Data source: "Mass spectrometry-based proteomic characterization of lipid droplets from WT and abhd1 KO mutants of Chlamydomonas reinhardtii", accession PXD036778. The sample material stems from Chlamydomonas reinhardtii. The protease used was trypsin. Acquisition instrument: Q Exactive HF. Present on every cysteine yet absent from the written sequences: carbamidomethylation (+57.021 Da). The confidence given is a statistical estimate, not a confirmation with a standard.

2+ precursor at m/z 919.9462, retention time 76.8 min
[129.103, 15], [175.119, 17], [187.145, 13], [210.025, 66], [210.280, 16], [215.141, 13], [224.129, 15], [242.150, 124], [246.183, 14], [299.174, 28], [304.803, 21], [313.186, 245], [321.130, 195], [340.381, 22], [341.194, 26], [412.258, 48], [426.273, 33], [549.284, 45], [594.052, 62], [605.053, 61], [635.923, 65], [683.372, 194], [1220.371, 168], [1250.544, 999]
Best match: LQAVLPYDM(ox)DQSTDVK - probable
Mods: oxidation on M9; Elemental formula: C79H127N19O29S; Intensity explained: 20%; Cleavages seen: 5 of 15; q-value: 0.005; From protein: Dolichyl-diphosphooligosaccharide--protein glycosyltransferase subunit 1 (CHLRE_12g523300v5, A0A2K3D477); Observed mass: 1837.878 Da
Assignments: 129.103 [y1-H2O]; 242.150 [b2]; 246.183 [y2]; 313.186 [b3]; 412.258 [b4]; 549.284 [y5]